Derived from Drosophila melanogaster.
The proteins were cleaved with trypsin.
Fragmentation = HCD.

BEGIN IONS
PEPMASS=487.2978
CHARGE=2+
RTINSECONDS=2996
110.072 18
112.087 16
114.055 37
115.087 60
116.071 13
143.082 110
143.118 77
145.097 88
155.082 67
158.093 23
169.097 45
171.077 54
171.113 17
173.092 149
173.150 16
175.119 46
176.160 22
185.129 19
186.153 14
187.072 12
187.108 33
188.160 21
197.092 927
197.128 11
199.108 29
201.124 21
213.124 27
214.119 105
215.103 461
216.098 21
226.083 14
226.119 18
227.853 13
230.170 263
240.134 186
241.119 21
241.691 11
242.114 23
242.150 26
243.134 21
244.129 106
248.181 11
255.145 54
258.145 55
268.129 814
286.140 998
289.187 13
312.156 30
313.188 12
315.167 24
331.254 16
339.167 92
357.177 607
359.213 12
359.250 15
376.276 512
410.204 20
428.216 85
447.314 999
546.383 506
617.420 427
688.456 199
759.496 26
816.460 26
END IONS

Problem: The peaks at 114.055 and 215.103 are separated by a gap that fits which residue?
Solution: Gap 101.048: threonine (T), residue mass 101.048.

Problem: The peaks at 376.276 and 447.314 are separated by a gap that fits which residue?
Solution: Taking the difference yields 71.038, in agreement with alanine (A), residue mass 71.037.

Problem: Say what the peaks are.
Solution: 376.276 y1, 447.314 y2, 546.383 y3, 617.420 y4, 688.456 y5, 759.496 y6, 114.055 b1, 215.103 b2, 286.140 b3, 357.177 b4, 428.216 b5, 359.250 y1-NH3, 197.092 b2-H2O, 268.129 b3-H2O, 339.167 b4-H2O, 410.204 b5-H2O, 187.108 a2, 258.145 a3, 115.087 internal AA-CO, 143.082 internal AA, 143.118 internal AV-CO, 145.097 internal TA-CO, 155.082 internal TA-H2O, 171.113 internal AV, 173.092 internal TA, 214.119 internal AAA, 226.119 internal TAA-H2O, 242.150 internal AAV, 244.129 internal TAA, 313.188 internal AAAV, 315.167 internal TAAA, 230.170 cleaved tag

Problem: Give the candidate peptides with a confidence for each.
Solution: {"(ac)-ATAAAVAK(tmt)": "near certain, 99%"}

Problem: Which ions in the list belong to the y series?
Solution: y1, y2, y3, y4, y5 and y6.